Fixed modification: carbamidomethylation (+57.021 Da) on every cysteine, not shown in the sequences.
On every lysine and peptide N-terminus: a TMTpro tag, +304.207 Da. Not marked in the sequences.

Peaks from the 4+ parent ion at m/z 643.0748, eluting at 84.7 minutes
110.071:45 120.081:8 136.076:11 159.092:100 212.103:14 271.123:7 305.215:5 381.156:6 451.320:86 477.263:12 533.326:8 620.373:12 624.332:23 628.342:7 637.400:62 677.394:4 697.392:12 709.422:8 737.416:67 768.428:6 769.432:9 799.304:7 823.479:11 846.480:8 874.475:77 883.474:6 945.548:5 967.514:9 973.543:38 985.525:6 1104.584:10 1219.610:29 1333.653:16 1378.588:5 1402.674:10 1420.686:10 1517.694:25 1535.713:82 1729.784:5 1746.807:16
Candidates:
1. GDFIHVMDNSDPNWWK | 99%
Modifications: only the fixed ones | Theoretical neutral mass: 2568.2717 Da | Error: -0.6 ppm | Backbone bonds with an ion: 13 of 15 | Organism: Rattus norvegicus | Neutral mass: 2568.270 Da
Peak assignments: 110.071: Imm-H, 120.081: Imm-F, 159.092: Imm-W, 212.103: internal-PN, 305.215: intact tag, 451.320: y1, 477.263: b2, 620.373: y2-NH3, 624.332: b3, 637.400: y2, 709.422: a4, 737.416: b4, 823.479: y3, 846.480: a5, 874.475: b5, 945.548: a6, 973.543: b6, 1104.584: b7, 1219.610: b8, 1333.653: b9, 1402.674: b10-H2O, 1420.686: b10, 1517.694: b11-H2O, 1535.713: b11, 1729.784: b13-NH3, 1746.807: b13

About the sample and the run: Material from Rattus norvegicus was analysed. Conditions of this sample: material: hippocampus; time: aged (70 weeks old at start); tmt mix: ethanol gavage and water gavage rats; fraction: 4. The proteins had been digested by trypsin. Recorded on Q Exactive HF.